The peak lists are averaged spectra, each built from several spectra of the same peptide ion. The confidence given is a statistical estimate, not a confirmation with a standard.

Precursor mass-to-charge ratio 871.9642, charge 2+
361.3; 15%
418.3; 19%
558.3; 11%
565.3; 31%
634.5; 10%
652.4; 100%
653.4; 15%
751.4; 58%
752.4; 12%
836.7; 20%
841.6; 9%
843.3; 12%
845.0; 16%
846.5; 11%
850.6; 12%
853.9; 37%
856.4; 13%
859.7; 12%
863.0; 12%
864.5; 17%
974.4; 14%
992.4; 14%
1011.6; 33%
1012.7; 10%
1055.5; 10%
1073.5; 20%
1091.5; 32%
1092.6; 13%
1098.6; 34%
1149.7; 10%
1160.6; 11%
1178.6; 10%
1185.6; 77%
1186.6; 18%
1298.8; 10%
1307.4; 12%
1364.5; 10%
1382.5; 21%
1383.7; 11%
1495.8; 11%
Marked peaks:
361.3: y3
418.3: y4
565.3: y5
652.4: y6
751.4: y7
864.5: y8
1011.6: y9
1098.6: y10
1185.6: y11
1298.8: y12
558.3: b5
992.4: b9
1091.5: b10
1178.6: b11
1495.8: b14
846.5: y8-18
974.4: b9-18
1073.5: b10-18
1160.6: b11-18
863.0: precursor-18(2+)
653.4: y6 13C
752.4: y7 13C
1012.7: y9 13C
1092.6: b10 13C
1186.6: y11 13C
Peptide: IDESLSSFIVSFGLTK
Estimated probability: 0.99
Competing matches: none
Elemental formula: C80H127N17O26
Explained intensity: 74%
Cleavages seen: 11 of 15

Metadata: Species of origin: Schizosaccharomyces pombe. Tandem mass spectra were obtained by CID. Fragments were measured at unit resolution, so match them within 0.5 m/z.